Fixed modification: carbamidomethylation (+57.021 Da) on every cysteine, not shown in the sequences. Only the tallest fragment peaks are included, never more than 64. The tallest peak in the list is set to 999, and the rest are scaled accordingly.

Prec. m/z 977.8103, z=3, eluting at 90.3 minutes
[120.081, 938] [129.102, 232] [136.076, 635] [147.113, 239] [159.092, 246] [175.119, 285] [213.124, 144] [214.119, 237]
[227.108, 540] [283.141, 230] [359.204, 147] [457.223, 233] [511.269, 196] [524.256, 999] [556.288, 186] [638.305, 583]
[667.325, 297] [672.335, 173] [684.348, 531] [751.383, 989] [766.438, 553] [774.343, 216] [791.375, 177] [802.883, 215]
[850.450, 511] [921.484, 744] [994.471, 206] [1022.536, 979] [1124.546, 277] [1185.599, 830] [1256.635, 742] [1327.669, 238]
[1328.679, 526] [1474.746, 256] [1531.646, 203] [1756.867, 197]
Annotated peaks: 175.12 = y1 | 524.26 = y4 | 638.31 = y5 | 751.38 = y6 | 850.45 = y7 | 921.48 = y8 | 1022.54 = y9 | 1185.60 = y10 | 1256.64 = y11 | 1327.67 = y12 | 1474.75 = y13 | 1756.87 = y16 | 994.47 = y19^2 | 1124.55 = y21^2 | 457.22 = b4 | 556.29 = b5 | 684.35 = b6 | 667.33 = b6-17 | 214.12 = internal VN | 283.14 = internal PAN | 120.08 = imm(F) | 136.08 = imm(Y) | 159.09 = imm(W)
Assignment: WGVNVQPYSGSPANFAAYTAVLNPHDR
Confidence: 99%
Alternative assignments: none
Chemical formula: C133H191N37O39 | Calculated monoisotopic mass: 2930.4100 Da | Mass error: -0.3 ppm | Intensity explained: 76% | Bonds covered: 16 of 26 | Observed mass: 2930.409 Da

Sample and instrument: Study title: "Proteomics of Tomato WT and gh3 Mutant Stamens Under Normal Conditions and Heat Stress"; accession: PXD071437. The biological material was derived from Solanum lycopersicum. Sample details: strain: Micro-Tom; material: stamens from 10 mm floral buds. Proteolytic enzyme: trypsin. These spectra were measured on Q Exactive.